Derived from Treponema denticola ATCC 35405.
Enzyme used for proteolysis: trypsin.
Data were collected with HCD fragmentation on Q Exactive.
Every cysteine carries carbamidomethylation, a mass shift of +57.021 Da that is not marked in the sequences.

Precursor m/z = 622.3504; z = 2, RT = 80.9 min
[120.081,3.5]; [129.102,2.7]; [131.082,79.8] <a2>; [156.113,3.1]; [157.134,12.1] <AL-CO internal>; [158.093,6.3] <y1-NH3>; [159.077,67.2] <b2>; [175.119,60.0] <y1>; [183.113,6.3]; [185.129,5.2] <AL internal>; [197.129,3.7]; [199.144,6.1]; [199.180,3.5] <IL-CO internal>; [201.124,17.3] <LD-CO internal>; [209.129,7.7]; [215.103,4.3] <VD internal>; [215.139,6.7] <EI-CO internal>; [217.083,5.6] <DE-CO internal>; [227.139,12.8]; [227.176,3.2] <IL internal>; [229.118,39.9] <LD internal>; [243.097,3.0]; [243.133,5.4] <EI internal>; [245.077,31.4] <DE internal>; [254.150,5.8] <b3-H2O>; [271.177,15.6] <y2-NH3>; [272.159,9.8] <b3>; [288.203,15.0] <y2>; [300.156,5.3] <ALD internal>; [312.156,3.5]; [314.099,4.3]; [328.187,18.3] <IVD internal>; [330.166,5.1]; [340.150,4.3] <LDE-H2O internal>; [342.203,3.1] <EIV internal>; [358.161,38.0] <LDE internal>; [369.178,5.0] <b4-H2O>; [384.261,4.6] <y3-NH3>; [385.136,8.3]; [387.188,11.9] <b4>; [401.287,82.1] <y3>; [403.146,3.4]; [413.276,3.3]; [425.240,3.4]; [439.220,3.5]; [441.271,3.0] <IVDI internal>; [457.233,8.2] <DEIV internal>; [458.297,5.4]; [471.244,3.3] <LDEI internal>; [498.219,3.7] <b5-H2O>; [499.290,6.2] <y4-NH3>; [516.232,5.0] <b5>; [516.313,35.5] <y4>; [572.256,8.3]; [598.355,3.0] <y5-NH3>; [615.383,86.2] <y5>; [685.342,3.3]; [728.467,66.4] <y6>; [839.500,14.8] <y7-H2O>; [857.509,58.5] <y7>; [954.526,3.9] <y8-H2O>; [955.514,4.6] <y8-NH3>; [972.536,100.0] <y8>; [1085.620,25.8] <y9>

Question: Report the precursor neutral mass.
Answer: The m/z less the proton mass (1.00728), all multiplied by 2, is 1242.686 Da.

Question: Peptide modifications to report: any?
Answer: No modifications to list.

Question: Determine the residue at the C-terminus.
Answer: Arginine (R).

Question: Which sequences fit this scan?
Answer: SALDEIVDILR [99%]

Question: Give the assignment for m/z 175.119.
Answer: m/z 175.119 is identified as y1, representing the last residue (R), charge 1+.